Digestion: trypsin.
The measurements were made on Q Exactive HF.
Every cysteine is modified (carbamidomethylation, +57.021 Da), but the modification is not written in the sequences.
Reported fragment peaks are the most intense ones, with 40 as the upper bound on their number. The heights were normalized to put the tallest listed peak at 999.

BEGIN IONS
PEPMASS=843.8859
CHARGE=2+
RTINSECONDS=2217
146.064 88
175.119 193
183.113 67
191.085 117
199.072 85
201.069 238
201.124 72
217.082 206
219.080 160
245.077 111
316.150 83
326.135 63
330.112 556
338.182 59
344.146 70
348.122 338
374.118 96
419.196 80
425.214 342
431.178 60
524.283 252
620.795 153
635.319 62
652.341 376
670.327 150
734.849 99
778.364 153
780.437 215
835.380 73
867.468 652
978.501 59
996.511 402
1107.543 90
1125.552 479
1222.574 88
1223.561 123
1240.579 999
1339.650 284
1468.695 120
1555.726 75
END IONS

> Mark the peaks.
y1+ 175.119
a2+ 191.085
int(SE-H2O) 199.072
b2-H2O+ 201.069
int(SE) 217.082
b2+ 219.080
int(DE) 245.077
int(SEV) 316.150
int(EVD-H2O) 326.135
b3-H2O+ 330.112
y2+ 338.182
int(EVD) 344.146
b3+ 348.122
int(DEE) 374.118
y3+ 425.214
int(SEVD) 431.178
y4+ 524.283
y10++ 620.795
y5-NH3+ 635.319
y5+ 652.341
y11++ 670.327
y12++ 734.849
y13++ 778.364
y6+ 780.437
p-NH3++ 835.380
y7+ 867.468
y8-H2O+ 978.501
y8+ 996.511
y9-H2O+ 1107.543
y9+ 1125.552
y10-H2O+ 1222.574
y10-NH3+ 1223.561
y10+ 1240.579
y11+ 1339.650
y12+ 1468.695
y13+ 1555.726

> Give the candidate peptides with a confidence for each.
MSEVDEESKQVSYR [very high, 99%]

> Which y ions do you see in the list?
y1, y2, y3, y4, y5, y6, y7, y8, y9, y10, y11, y12 and y13.

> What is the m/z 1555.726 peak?
Ion: y13+. m/z: 1555.726. Corresponds to the last 13 residues (SEVDEESKQVSYR), charge 1+.

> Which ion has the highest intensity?
That's y10+ at m/z 1240.579, in other words the last 10 residues (DEESKQVSYR), charge 1+.